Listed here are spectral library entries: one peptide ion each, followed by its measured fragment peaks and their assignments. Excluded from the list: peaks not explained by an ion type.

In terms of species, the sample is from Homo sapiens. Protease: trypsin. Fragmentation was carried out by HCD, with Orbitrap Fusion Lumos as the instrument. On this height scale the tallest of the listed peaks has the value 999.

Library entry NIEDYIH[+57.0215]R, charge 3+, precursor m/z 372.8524
110.071 213 [imm(H)]
112.087 247 [imm(R-NH3)]
136.075 999 [imm(Y)]
175.118 970 [y1]
185.103 313 [y2++]
200.139 594 [a2]
323.176 259 [y4++]
352.172 143 [y2-NH3]
369.199 635 [y2]
380.689 234 [y5++]
436.207 699 [y6-H2O++]
445.211 423 [y6++]
482.284 407 [y3]
645.347 292 [y4]
Certainty: fairly high, 90%